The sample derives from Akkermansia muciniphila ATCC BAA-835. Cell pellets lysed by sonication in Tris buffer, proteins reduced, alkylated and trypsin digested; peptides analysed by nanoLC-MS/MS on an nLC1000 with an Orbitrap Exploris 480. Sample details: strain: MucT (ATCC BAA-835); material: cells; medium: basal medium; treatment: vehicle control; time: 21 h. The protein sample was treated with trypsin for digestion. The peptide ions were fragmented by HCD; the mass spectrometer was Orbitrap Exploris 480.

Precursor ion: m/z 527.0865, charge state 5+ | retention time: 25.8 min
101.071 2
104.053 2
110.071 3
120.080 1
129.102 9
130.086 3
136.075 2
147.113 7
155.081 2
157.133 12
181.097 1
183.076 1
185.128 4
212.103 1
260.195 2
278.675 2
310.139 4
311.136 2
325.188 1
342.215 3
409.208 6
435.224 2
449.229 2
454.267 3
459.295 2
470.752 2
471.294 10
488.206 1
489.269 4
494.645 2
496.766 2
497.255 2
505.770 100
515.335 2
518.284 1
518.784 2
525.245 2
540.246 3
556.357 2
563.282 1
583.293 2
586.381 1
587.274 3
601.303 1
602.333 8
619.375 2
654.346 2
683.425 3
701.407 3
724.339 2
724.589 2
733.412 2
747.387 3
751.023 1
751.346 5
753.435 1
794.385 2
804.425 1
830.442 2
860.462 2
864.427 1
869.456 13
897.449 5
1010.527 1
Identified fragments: y1 +K at 147.113 | y4 +PSK at 459.295 | y5 2+ +P at 278.675 | y12 2+ at 654.346 | y13 2+ +W at 747.387 | y15 2+ +LI at 860.462 | y1-H2O at 129.102 | y1-NH3 at 130.086 | b2-H2O at 183.076 | b3-H2O at 311.136 | imm(Q) at 101.071 | imm(H) at 110.071 | imm(F) at 120.080
Candidate sequences:
  EAQSTGKPILIWFHHSVGSPPSKK, high
Modified residues: none
Share of listed intensity explained: 14%
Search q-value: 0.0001
From protein: Uncharacterized protein (Amuc_1034, B2UQX5)
Residues: 121-144
Organism: Akkermansia muciniphila
Precursor neutral mass: 2630.396 Da
Residues whose order the peaks leave open: E1-I9, F13-S19, P21-K23